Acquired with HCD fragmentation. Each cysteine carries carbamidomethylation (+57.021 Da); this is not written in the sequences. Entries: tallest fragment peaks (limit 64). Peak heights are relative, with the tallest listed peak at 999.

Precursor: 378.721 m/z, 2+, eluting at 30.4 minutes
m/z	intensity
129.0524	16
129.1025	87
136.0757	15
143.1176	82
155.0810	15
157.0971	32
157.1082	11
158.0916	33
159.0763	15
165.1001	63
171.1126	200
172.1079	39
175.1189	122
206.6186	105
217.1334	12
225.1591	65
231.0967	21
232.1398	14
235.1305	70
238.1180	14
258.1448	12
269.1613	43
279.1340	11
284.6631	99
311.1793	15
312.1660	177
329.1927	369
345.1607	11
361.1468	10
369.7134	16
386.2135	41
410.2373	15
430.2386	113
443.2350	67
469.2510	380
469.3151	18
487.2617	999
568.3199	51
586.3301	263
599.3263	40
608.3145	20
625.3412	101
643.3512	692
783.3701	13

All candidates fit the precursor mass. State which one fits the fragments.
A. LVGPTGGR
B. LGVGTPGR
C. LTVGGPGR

B fits best.

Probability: 99%
Fragment ions: {"int GV-CO": 129.1025, "a2": 143.1176, "int PG": 155.0810, "int GV": 157.0971, "y1-H2O": 157.1082, "y1-NH3": 158.0916, "int GT": 159.0763, "b2": 171.1126, "y1": 175.1189, "y4-H2O^2": 206.6186, "y2": 232.1398, "y5-H2O^2": 235.1305, "int VGT": 258.1448, "y6-H2O^2": 284.6631, "y3-NH3": 312.1660, "y3": 329.1927, "precursor-H2O^2": 369.7134, "b5-H2O": 410.2373, "y4": 430.2386, "y5-H2O": 469.2510, "y5": 487.2617, "y6-H2O": 568.3199, "y6": 586.3301, "y7-H2O": 625.3412, "y7": 643.3512}